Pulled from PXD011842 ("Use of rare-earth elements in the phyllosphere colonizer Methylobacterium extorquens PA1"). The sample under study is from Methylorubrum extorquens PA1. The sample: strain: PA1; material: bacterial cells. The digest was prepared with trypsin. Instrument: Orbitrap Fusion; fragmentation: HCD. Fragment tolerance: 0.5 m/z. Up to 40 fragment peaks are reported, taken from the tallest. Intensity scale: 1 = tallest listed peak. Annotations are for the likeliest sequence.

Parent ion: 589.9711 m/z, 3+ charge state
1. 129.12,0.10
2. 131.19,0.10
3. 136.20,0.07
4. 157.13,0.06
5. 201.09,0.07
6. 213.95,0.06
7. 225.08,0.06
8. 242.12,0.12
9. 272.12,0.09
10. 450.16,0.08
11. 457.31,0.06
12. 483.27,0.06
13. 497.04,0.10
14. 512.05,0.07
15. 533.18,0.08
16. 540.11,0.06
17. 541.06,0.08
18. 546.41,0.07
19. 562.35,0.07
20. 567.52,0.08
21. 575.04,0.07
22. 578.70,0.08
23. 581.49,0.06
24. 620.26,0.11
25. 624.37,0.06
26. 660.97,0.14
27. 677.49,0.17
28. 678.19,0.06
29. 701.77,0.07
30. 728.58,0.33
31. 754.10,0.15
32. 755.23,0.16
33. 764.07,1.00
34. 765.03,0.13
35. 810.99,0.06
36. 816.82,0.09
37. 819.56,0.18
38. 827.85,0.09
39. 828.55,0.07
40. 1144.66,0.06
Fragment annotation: Imm-Y 136.20, b2-17 225.08, b2 242.12, y4 450.16, b9^2 497.04, y11^2 567.52, b11^2 575.04, y6 620.26, y7 677.49, y13^2 678.19, y14^2 728.58, b15^2 754.10, y15-18^2 or y15-17^2 755.23, y15^2 764.07, y16^2 827.85
Top candidate: IQATYGRDSVGGITSSR 99%
Backbone bonds with an ion: 10 of 16 | Precursor neutral mass: 1766.891 Da | Order not shown by the fragments: Y5-G6, R7-S9, G12-I13, T14-S15, S16-R17